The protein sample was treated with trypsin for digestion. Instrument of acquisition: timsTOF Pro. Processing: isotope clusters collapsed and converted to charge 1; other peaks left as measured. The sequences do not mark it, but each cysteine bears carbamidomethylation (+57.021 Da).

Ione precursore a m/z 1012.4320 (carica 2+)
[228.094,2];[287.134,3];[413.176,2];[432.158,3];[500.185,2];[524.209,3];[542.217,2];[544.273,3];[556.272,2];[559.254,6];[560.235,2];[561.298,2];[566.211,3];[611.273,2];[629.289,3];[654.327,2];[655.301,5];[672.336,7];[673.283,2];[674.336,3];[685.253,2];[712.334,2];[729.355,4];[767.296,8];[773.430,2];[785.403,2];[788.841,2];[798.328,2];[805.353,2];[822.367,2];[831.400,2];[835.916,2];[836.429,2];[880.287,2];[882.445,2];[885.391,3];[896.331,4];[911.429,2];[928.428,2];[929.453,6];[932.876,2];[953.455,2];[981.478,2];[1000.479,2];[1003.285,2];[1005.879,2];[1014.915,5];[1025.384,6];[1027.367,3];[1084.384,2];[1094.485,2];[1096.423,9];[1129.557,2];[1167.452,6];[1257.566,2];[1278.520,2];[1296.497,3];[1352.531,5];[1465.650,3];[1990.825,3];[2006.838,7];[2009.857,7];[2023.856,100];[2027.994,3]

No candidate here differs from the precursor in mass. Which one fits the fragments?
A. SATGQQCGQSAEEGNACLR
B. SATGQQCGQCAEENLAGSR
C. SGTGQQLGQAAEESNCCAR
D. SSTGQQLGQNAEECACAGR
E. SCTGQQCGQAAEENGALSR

C, that is, SGTGQQLGQAAEESNCCAR.

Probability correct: 0.99
Identified fragments: 228.094 -> b3-H2O, 287.134 -> internal TGQ, 413.176 -> b5-H2O, 542.217 -> b6-NH3, 559.254 -> b6, 566.211 -> y4, 654.327 -> b7-H2O, 655.301 -> b7-NH3, 672.336 -> b7, 712.334 -> b8-NH3, 729.355 -> b8, 767.296 -> y6, 788.841 -> y14-NH3++, 896.331 -> y7, 911.429 -> b10-NH3, 981.478 -> b11-H2O, 1025.384 -> y8, 1096.423 -> y9, 1167.452 -> y10, 1257.566 -> b13, 1352.531 -> y12, 2023.856 -> parent